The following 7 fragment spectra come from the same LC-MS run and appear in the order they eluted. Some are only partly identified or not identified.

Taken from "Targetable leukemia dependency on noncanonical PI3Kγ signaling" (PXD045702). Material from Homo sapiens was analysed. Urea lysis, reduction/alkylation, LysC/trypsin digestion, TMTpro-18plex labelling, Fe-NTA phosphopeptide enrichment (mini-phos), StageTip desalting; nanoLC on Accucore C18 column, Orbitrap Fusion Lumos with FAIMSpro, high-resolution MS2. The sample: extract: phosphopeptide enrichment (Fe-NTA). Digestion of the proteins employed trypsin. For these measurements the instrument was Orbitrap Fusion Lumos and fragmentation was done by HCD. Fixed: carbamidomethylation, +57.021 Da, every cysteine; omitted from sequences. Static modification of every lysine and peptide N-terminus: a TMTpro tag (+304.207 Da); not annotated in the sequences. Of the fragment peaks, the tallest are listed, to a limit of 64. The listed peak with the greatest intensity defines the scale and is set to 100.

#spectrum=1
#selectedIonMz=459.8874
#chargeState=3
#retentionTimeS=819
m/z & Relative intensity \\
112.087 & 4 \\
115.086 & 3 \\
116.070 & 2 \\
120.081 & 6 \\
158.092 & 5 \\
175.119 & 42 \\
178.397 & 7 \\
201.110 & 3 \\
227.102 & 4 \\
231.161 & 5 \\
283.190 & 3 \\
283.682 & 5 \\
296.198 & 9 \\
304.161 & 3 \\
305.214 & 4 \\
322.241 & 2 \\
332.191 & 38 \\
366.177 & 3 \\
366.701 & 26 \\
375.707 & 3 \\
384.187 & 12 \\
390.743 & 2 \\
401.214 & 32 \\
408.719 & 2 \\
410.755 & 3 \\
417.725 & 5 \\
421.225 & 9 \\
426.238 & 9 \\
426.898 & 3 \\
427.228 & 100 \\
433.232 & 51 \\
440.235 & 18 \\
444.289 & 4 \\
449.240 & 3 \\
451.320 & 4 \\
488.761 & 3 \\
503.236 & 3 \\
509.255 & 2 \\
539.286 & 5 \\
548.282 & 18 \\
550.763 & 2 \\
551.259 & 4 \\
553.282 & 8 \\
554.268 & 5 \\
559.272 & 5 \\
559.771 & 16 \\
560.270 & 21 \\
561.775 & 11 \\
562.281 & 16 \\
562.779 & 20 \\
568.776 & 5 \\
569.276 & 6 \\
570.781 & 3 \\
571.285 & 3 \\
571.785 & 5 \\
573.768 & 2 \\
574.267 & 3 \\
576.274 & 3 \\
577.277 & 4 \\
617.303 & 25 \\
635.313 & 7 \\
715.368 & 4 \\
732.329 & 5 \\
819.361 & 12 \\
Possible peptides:
1. RSDS[Phospho]FPER | 98%
Matched peaks: {"precursor-H3PO4³⁺": 427.228, "y1": 175.119, "b3²⁺": 332.191, "y3": 401.214, "b4-H3PO4²⁺": 366.701, "y5-H3PO4": 617.303, "y4": 548.282, "b5-H3PO4²⁺": 440.235, "y7-H3PO4": 819.361, "y3-NH3": 384.187, "b7-H3PO4²⁺": 553.282, "immonium F": 120.081, "y6-H3PO4": 732.329, "b1²⁺": 231.161, "y1-NH3": 158.092, "cleaved tag": 305.214, "internal PE": 227.102, "immonium R-NH3": 112.087, "y3²⁺": 201.110, "y2": 304.161, "b6-H3PO4²⁺": 488.761}

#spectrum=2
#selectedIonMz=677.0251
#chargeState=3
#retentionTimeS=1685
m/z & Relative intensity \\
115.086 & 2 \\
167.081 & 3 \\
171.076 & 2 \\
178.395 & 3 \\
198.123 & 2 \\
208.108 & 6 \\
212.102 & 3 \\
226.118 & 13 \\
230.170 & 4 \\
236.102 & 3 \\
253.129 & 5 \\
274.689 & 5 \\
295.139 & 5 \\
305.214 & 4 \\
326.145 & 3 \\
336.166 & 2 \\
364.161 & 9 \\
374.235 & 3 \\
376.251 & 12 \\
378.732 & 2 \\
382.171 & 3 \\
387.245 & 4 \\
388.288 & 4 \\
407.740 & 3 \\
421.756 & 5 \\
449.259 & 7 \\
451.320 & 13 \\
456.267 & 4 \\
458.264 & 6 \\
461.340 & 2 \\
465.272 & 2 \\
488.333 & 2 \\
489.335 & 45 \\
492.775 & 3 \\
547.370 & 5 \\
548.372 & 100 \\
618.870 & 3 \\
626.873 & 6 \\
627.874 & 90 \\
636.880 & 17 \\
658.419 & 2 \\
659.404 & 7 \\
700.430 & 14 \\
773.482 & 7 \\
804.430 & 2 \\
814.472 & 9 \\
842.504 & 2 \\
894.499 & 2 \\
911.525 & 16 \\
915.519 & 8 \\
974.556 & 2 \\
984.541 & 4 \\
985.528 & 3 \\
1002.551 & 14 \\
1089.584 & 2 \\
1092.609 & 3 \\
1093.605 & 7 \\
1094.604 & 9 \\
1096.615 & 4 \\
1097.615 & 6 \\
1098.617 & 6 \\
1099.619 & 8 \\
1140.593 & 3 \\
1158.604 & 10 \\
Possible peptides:
1. ALPNNTSSS[Phospho]PQPK | 99%
Matched peaks: {"y2": 548.372, "b2": 489.335, "b4": 700.430, "b7": 1002.551, "internal PQ": 226.118, "y1": 451.320, "b1": 376.251, "b9-H3PO4": 1158.604, "b5": 814.472, "b6": 915.519, "y3-NH3": 659.404, "y4": 773.482, "y2²⁺": 274.689, "y5-H3PO4²⁺": 421.756, "cleaved tag": 305.214, "y4²⁺": 387.245, "b7-H2O": 984.541, "internal PNN": 326.145, "internal PN": 212.102, "b7-NH3": 985.528, "y5-H3PO4": 842.504, "internal PQ-CO": 198.123, "a2": 461.340, "b8": 1089.584, "a7": 974.556, "y4-NH3²⁺": 378.732, "y3-H2O": 658.419, "y6-H3PO4²⁺": 465.272}

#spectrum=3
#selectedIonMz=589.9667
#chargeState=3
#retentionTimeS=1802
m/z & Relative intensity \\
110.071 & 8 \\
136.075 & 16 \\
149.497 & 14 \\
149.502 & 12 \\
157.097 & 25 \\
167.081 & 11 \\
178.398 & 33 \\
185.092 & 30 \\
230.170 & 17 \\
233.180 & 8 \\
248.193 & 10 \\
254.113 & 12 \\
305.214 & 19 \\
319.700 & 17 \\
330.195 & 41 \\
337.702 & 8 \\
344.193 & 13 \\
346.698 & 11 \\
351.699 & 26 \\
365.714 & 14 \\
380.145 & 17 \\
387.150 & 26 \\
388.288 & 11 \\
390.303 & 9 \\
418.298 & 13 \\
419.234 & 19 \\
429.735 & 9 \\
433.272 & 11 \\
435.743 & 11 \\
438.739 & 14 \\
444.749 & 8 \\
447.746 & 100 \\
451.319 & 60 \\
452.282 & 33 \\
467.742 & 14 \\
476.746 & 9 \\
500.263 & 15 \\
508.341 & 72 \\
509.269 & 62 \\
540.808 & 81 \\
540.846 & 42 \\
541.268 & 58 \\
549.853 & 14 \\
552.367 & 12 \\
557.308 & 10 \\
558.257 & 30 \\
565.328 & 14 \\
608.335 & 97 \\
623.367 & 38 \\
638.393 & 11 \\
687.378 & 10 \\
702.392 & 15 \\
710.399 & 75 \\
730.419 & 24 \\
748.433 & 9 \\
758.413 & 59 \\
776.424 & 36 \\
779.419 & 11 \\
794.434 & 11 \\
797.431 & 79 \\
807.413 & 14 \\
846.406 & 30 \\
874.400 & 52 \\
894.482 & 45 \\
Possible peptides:
1. FSS[Phospho]PAPSSDGK | 75%
2. FS[Phospho]SPAPSSDGK | 25%
Matched peaks under the best match: {"y6²⁺": 447.746, "b3-H3PO4": 608.335, "y5": 797.431, "y4": 710.399, "y2": 508.341, "y1": 451.319, "b5": 874.400, "y6": 894.482, "y3": 623.367, "b5-H3PO4": 776.424, "b1": 452.282, "internal PS": 185.092, "a5": 846.406, "internal PSSD": 387.150, "internal PS-CO": 157.097, "cleaved tag": 305.214, "y6-H2O²⁺": 438.739, "y5-H2O": 779.419, "internal PS-H2O": 167.081, "y4-H2O²⁺": 346.698, "precursor-H3PO4³⁺": 557.308}

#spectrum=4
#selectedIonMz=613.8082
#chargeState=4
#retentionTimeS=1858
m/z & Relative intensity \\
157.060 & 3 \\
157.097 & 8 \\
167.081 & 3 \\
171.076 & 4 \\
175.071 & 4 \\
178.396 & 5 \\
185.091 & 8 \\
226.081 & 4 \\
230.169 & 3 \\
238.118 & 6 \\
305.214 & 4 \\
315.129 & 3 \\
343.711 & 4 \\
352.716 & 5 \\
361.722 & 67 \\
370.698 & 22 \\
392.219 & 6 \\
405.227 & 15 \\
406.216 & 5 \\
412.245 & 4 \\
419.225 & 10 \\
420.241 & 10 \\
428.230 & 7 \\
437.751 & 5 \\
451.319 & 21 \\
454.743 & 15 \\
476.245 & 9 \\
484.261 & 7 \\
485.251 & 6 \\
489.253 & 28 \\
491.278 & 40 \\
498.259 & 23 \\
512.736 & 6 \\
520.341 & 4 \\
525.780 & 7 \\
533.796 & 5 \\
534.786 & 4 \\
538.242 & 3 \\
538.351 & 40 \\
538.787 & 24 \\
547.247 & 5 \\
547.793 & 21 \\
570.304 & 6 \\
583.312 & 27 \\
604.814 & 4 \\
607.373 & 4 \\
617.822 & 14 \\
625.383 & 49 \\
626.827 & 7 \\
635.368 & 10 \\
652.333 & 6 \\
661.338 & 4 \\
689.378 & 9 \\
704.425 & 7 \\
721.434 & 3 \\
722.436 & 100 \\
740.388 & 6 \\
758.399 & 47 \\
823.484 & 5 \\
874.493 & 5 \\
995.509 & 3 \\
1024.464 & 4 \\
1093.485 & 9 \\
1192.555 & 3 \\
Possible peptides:
1. DAPTS[Phospho]PASVASSSSTPSSK | 98%
Matched peaks: {"y4": 722.436, "y4²⁺": 361.722, "y3": 625.383, "b5-H3PO4": 758.399, "b2": 491.278, "y2": 538.351, "y1": 451.319, "b1": 420.241, "b8-H2O": 1093.485, "b4": 689.378, "internal PS-CO": 157.097, "internal PS": 185.091, "y4-H2O": 704.425, "y4-H2O²⁺": 352.716, "y5": 823.484, "y3-H2O": 607.373, "y2-H2O": 520.341, "cleaved tag": 305.214, "y5²⁺": 412.245, "b7": 1024.464, "internal SS": 175.071, "internal SS-H2O": 157.060, "internal PS-H2O": 167.081, "b9-H2O": 1192.555}

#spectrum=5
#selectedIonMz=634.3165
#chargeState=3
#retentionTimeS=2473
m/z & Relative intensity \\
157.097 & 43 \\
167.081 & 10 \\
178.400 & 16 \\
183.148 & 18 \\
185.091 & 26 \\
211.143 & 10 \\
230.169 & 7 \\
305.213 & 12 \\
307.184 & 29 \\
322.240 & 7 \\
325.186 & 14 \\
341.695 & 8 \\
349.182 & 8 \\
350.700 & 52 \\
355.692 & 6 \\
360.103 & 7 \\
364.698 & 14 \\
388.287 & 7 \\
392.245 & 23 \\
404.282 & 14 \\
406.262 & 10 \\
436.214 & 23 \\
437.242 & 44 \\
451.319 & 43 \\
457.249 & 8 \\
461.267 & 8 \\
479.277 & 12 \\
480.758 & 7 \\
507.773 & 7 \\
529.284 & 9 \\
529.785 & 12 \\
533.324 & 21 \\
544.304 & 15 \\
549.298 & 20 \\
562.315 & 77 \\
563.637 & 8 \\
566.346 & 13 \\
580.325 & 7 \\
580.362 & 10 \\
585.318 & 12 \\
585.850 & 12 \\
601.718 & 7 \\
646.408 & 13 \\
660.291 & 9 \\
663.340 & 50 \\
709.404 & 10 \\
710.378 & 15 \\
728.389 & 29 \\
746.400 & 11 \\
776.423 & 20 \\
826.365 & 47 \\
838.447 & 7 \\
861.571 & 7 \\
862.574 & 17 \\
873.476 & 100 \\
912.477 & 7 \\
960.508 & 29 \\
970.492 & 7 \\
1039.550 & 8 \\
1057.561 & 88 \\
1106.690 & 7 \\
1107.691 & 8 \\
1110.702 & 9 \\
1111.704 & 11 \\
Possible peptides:
1. SST[Phospho]PSPSPLNLSSSR | 55%
2. SSTPS[Phospho]PSPLNLSSSR | 40%
Matched peaks under the best match: {"y8": 873.476, "y10": 1057.561, "b3-H3PO4": 562.315, "y6": 663.340, "b5-H2O": 826.365, "y8²⁺": 437.242, "internal PS-CO": 157.097, "y9": 960.508, "internal PS": 185.091, "y4": 436.214, "b1": 392.245, "y7": 776.423, "y5": 549.298, "internal PL-CO": 183.148, "internal PLN": 325.186, "b2": 479.277, "cleaved tag": 305.213, "b5-H3PO4": 746.400, "internal PL": 211.143, "internal PS-H2O": 167.081, "b3": 660.291, "y10²⁺": 529.284, "y3": 349.182, "y10-H2O": 1039.550, "b2-H2O": 461.267, "y9²⁺": 480.758}

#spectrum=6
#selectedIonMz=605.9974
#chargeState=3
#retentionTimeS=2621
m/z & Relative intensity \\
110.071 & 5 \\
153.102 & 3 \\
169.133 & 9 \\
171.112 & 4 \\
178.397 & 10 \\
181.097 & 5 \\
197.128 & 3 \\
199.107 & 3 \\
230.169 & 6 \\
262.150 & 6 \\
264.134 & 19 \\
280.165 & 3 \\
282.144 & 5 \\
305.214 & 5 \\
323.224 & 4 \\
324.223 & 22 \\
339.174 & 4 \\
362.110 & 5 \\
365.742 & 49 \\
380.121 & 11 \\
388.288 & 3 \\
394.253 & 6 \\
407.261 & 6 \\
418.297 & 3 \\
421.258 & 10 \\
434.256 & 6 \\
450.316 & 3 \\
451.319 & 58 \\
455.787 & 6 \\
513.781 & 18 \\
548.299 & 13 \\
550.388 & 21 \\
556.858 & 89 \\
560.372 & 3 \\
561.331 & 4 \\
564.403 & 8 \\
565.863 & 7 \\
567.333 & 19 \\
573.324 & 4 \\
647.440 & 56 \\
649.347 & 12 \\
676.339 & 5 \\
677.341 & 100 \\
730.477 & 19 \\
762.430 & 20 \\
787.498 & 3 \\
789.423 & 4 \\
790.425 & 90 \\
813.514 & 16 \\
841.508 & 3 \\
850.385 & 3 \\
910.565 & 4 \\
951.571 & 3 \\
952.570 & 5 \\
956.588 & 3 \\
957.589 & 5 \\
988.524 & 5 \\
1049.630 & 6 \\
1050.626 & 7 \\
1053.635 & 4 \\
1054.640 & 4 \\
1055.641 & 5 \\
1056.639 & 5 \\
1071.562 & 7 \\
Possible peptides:
1. ENELPTT[Phospho]PVK | 99%
Matched peaks: {"b3": 677.341, "b4": 790.425, "y1": 451.319, "y3": 647.440, "y4-H3PO4²⁺": 365.742, "y3²⁺": 324.223, "y2": 550.388, "a4": 762.430, "y4-H3PO4": 730.477, "y6²⁺": 513.781, "b2": 548.299, "a3": 649.347, "internal PTT[Phospho]": 380.121, "internal PV-CO": 169.133, "b7-H3PO4": 1071.562, "b1": 434.256, "b6": 988.524, "internal PT-H2O": 181.097, "cleaved tag": 305.214, "internal PTT[Phospho]-H2O": 362.110, "internal PT-CO": 171.112, "internal PT": 199.107, "internal PV": 197.128}

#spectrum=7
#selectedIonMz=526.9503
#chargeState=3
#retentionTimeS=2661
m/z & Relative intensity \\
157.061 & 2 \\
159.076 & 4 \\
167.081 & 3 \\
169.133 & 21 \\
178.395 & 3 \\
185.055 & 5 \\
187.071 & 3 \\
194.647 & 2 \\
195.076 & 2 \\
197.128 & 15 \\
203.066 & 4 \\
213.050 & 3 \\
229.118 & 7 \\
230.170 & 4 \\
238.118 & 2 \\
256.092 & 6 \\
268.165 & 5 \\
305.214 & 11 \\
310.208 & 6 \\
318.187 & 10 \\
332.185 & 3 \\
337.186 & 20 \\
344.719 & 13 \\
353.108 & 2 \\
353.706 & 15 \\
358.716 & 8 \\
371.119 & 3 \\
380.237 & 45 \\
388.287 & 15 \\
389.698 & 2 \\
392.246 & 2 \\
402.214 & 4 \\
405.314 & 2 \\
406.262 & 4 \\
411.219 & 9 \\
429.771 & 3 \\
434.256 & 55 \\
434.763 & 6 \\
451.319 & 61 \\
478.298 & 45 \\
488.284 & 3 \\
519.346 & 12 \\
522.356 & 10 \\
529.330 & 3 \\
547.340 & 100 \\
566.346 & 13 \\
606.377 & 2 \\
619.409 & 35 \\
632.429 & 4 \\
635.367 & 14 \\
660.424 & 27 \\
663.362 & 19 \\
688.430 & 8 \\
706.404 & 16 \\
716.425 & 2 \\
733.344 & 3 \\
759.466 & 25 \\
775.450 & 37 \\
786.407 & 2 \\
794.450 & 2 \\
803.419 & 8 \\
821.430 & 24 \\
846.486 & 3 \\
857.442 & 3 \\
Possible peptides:
1. EIIDAS[Phospho]DK | 90%
Matched peaks: {"b2": 547.340, "y1": 451.319, "b1": 434.256, "b4": 775.450, "b3": 660.424, "y5-H3PO4": 821.430, "y4-H3PO4": 706.404, "y4-H3PO4²⁺": 353.706, "y3-H3PO4": 635.367, "y2": 566.346, "a2": 519.346, "cleaved tag": 305.214, "y3-H3PO4²⁺": 318.187, "y5-H3PO4²⁺": 411.219, "internal ID": 229.118, "a1": 406.262, "internal DA-CO": 159.076, "a3": 632.429, "internal DA": 187.071, "b5": 846.486, "y3": 733.344, "b2-H2O": 529.330}